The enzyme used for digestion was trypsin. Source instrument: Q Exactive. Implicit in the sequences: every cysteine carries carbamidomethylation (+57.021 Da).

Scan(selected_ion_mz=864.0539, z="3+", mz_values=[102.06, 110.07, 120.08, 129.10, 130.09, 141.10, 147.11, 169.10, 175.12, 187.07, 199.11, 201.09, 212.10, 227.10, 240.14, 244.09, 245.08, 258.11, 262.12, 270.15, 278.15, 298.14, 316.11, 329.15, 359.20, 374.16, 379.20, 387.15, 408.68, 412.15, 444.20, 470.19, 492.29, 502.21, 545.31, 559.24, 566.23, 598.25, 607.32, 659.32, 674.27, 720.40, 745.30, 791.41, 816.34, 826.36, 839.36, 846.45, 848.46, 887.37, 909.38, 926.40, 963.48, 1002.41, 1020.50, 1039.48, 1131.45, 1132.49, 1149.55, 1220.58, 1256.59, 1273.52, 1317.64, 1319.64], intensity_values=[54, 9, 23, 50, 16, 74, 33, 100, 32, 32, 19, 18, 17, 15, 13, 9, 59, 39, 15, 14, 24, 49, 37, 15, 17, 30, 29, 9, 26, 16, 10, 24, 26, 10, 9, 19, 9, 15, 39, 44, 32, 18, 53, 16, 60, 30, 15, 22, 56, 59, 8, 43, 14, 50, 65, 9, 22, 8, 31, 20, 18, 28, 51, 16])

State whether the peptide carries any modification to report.
Negative.

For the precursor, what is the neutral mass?
That works out to 2589.140 Da: (m/z − 1.00728) × 3.

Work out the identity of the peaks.
147.11 = y1+; 278.15 = y2+; 379.20 = y3+; 492.29 = y4+; 607.32 = y5+; 720.40 = y6+; 848.46 = y8+; 963.48 = y9+; 1020.50 = y10+; 1149.55 = y11+; 1220.58 = y12+; 1317.64 = y13+; 659.32 = y13++; 559.24 = b5+; 674.27 = b6+; 745.30 = b7+; 816.34 = b8+; 408.68 = b8++; 887.37 = b9+; 444.20 = b9++; 1002.41 = b10+; 1131.45 = b11+; 566.23 = b11++; 1273.52 = b13+; 129.10 = y1-H2O+; 130.09 = y1-NH3+; 240.14 = b2-H2O+; 470.19 = b4-H2O+; 141.10 = int AP-CO; 169.10 = int AP; 187.07 = int DA; 201.09 = int EA; 244.09 = int DGA; 245.08 = int ED; 258.11 = int ADA; 298.14 = int PAE; 316.11 = int ADE; 329.15 = int ADAA; 387.15 = int AADE; 102.06 = imm(E)

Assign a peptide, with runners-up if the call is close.
KEDDADAAADEAAPAEGDGAIDLTMK (very high, 99%)

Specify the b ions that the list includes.
b5, b6, b7, b8, b9, b10, b11 and b13.

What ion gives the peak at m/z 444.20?
m/z 444.20, ion b9++, the first 9 residues (KEDDADAAA), charge 2+.

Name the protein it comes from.
Eukaryotic translation initiation factor 2 beta subunit (NCU04640, V5IMJ8), residues 84 to 109.

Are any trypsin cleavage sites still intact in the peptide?
Missed cleavages: 1; C-terminal to K1.